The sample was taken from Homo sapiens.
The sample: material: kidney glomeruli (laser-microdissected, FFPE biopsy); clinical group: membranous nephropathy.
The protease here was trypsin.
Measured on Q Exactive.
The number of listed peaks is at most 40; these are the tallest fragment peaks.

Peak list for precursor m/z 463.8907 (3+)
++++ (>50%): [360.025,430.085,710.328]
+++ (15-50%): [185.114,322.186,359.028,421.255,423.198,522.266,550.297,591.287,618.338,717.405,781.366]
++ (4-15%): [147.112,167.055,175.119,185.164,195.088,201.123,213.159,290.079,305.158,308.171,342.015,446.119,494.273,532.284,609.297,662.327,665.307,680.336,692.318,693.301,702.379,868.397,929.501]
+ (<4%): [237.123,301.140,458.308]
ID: HGLDVSAC[Carbamidomethyl]EVFR
Assignment confidence: 0.99
Other candidates: none
Molecular formula: C59H92N18O19S
Precursor mass error: -0.3 ppm
Bonds covered: 10 of 11
Protein's organism: Homo sapiens
Precursor neutral mass: 1388.650 Da
Residues the ladder does not order: H1-G2
Assignments: y1+ = 175.12, b2+ = 195.09, int(C[Carbamidomethyl]E) = 290.08, b3+ = 308.17, y2+ = 322.19, y3+ = 421.26, b4+ = 423.20, a5+ = 494.27, b5+ = 522.27, y4-H2O+ = 532.28, y4+ = 550.30, b6-H2O+ = 591.29, b6+ = 609.30, b7-H2O+ = 662.33, b7+ = 680.34, y5-H2O+ = 692.32, y5-NH3+ = 693.30, y5+ = 710.33, y6+ = 781.37, y7+ = 868.40